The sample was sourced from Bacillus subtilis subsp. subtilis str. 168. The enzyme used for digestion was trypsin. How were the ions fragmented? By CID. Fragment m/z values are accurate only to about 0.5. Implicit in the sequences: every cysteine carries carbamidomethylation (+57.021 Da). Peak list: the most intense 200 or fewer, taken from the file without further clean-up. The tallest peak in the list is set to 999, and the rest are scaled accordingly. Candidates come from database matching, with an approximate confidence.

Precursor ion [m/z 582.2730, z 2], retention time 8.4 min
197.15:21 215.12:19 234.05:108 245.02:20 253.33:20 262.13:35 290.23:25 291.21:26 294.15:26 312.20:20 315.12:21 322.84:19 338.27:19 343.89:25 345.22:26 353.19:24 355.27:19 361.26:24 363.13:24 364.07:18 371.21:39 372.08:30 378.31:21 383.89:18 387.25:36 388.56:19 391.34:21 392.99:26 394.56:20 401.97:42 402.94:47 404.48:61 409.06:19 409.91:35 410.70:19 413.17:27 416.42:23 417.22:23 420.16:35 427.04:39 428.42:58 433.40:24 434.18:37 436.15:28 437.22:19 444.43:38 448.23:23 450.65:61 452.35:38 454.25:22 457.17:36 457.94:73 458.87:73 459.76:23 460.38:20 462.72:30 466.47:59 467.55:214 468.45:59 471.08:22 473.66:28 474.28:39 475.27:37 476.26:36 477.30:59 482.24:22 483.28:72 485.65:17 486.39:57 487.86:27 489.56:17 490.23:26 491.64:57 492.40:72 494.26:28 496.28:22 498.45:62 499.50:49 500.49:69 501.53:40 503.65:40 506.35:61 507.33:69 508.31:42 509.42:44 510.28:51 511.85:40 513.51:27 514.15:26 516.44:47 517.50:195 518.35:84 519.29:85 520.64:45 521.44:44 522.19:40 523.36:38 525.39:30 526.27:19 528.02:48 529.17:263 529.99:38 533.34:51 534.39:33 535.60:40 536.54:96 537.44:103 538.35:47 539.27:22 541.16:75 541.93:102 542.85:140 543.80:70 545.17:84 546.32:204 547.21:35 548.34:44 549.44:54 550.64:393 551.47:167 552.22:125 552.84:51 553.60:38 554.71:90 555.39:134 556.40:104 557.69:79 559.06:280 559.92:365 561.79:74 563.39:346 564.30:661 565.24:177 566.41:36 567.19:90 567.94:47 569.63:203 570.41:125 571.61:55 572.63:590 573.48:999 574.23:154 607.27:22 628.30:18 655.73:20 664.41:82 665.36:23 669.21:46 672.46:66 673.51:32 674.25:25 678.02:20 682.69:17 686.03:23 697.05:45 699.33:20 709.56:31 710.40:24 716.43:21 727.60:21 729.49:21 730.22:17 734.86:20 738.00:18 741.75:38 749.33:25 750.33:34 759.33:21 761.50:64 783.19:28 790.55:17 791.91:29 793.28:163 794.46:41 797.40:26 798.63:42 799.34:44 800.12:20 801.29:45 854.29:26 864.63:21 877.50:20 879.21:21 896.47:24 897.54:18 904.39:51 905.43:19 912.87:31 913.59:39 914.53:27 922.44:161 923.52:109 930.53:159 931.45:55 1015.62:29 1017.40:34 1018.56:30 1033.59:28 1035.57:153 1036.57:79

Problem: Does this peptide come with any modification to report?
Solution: None to report.

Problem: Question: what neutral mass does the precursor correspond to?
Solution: From (m/z − 1.00728) × 2 we get 1162.531 Da.

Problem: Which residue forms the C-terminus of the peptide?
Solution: Lysine (K)

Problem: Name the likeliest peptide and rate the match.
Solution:
1) KIEEGDEESK - 99%

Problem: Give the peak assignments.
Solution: y2 234.05, b3 371.21, b4-NH3 483.28, p-H2O^2 573.48, y6 664.41, y6 iso1 665.36, b6 672.46, b6 iso1 673.51, y7 793.28, y7 iso1 794.46, y8 922.44, y8 iso1 923.52, b8 930.53, b8 iso1 931.45, y9 1035.57, y9 iso1 1036.57

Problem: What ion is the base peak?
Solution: Assignment for m/z 573.48: p-H2O^2, i.e. the whole peptide after loss of water.